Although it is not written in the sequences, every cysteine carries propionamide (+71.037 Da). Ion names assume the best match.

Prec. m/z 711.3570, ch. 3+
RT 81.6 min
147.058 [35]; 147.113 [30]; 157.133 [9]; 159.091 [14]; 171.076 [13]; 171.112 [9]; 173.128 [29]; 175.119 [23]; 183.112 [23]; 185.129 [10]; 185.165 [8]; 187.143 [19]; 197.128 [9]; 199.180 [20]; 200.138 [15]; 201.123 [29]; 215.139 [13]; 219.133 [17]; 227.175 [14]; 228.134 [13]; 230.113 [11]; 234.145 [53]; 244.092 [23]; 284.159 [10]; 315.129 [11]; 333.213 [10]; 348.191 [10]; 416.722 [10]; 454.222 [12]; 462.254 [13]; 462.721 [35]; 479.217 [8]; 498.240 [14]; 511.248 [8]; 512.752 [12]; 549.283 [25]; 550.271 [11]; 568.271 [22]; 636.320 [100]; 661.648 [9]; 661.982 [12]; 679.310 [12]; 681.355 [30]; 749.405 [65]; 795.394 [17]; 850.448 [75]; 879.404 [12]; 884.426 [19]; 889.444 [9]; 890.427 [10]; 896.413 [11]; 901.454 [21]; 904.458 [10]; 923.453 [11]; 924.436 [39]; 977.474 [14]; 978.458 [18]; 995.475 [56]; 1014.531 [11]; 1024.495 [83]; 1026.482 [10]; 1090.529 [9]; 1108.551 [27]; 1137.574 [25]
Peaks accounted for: 147.113 (y1 +K), 234.145 (y2 +S), 333.213 (y3 +V), 462.254 (y4 +E), 549.283 (y5 +S), 636.320 (y6 +S), 749.405 (y7 +L), 850.448 (y8 +T), 1024.495 (y9 +C), 512.752 (y9(2+)), 1137.574 (y10 +L), 228.134 (b3 +VGA), 568.271 (b7), 681.355 (b8 +I), 795.394 (b9 +N), 924.436 (b10 +E), 995.475 (b11 +A), 1108.551 (b12 +L), 416.722 (y8-H2O(2+)), 479.217 (b6-H2O), 977.474 (b11-H2O), 978.458 (b11-NH3), 200.138 (a3), 157.133 (internal AI-CO), 173.128 (internal LS-CO), 183.112 (internal LS-H2O), 185.129 (internal AI), 187.143 (internal TL-CO), 197.128 (internal TL-H2O), 201.123 (internal LS), 215.139 (internal TL), 244.092 (internal NE), 315.129 (internal NEA), 511.248 (internal PDAIN)
Proposed sequence: VGAGPDAINEALCTLSSEVSK, 0.99
Formula: C89H150N24O34S
Intensity explained: 69%
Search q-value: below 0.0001
Protein's organism: Bos taurus
Residues whose order the peaks leave open: V1-A3, G4-A7

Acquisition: Organism(s): Bos taurus. The sample: strain: German Holstein; material: kidney cortex and medulla; medium: total mixed ration, 15% crude protein. Enzyme: trypsin. Spectra were acquired on Q Exactive HF.